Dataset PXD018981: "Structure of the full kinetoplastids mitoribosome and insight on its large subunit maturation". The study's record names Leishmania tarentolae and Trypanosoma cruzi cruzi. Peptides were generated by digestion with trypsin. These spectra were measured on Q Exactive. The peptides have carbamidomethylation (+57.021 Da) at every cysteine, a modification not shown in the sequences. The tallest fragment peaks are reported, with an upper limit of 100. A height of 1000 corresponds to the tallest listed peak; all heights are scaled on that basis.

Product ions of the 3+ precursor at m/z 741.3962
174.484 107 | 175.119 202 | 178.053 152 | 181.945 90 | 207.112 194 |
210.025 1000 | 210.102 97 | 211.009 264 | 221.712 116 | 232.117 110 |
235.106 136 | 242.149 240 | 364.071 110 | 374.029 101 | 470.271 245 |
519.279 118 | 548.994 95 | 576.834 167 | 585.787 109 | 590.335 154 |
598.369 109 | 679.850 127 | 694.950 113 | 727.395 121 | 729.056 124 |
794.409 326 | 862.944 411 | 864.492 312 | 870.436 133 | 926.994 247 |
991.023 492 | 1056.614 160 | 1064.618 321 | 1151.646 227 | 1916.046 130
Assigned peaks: 175.119 -> y(1), 864.492 -> y(7), 1064.618 -> y(9), 794.409 -> y(13) 2+, 862.944 -> y(14) 2+, 926.994 -> y(15) 2+, 991.023 -> y(16) 2+, 242.149 -> b(2), 679.850 -> b(11) 2+
Best hit: LQQKHHRDDTVSFQTLLR
Confidence: 0.90
Other candidates: nothing close
Formula: C96H156N32O29 | Precursor error: -2.2 ppm | Intensity explained: 37% | Observed mass: 2221.167 Da | Residues the ladder does not order: L1-Q2, H6-D9, T10-V11, S12-L17